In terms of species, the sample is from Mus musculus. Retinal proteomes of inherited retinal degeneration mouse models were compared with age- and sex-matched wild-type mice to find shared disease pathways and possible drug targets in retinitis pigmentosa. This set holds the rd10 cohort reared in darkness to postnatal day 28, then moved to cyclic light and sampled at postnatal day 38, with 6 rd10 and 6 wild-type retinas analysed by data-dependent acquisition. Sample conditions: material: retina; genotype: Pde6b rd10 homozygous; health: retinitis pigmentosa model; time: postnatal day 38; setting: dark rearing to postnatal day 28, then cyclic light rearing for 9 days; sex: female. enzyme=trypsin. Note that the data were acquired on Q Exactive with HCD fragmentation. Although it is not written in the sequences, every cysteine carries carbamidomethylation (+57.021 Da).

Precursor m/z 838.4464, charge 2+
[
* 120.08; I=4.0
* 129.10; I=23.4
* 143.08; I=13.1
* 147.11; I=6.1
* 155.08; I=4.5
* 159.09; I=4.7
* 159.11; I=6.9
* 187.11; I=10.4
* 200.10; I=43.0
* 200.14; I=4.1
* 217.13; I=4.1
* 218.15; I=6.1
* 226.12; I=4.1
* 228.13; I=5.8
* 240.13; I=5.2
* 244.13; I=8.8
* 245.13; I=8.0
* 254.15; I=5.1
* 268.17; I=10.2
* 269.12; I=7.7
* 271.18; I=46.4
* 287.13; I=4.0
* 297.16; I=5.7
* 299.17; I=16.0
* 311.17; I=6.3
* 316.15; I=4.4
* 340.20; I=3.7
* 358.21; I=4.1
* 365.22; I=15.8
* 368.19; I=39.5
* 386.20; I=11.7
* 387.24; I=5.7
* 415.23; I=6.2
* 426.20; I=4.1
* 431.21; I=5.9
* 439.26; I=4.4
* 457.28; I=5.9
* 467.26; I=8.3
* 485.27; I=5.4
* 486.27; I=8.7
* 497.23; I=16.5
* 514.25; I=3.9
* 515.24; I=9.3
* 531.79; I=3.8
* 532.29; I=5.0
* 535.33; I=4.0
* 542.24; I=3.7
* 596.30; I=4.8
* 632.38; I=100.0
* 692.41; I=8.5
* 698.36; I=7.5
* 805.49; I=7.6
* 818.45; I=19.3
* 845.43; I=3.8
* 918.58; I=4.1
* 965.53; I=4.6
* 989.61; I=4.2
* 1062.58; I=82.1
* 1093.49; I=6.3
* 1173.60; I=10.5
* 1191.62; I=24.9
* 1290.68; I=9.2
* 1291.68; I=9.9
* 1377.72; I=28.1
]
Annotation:
m/z 632.38: y6
m/z 1062.58: y9
m/z 271.18: a4
m/z 200.10: b3
m/z 368.19: b5-H2O
m/z 1377.72: y12
m/z 1191.62: y10
m/z 129.10: y1-H2O
m/z 818.45: y7
m/z 299.17: b4
m/z 365.22: y3
m/z 143.08: b2
m/z 386.20: b5
m/z 1173.60: y10-H2O
m/z 187.11: int. VS
m/z 268.17: int. PGL
m/z 1291.68: y11 iso1
m/z 1290.68: y11
m/z 244.13: int. GVS
m/z 486.27: int. PGLFA
m/z 467.26: b6-H2O
m/z 245.13: int. PF
m/z 698.36: int. PFWPGL
m/z 159.11: int. VS-CO
m/z 415.23: int. PGLF
m/z 218.15: y2
m/z 147.11: y1
m/z 457.28: a6
m/z 431.21: int. PFW
m/z 228.13: int. AGV
m/z 485.27: b6
m/z 532.29: y9(2+) iso1
m/z 159.09: Imm-W
m/z 965.53: y8
m/z 155.08: int. PG
m/z 316.15: int. SVE
m/z 358.21: a5
m/z 200.14: y2-H2O
m/z 217.13: int. PF-CO
m/z 226.12: int. GVS-H2O
m/z 120.08: Imm-F
m/z 535.33: y5
m/z 531.79: y9(2+)
Candidate sequences:
- AAGVSVEPFWPGLFAK, probability 0.99
PTMs: none | Molecular formula: C82H118N18O20 | Monoisotopic mass: 1674.8770 Da | Precursor mass error: +0.8 ppm | Intensity explained: 84% | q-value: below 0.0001 | Species: Mus musculus | Observed mass: 1674.878 Da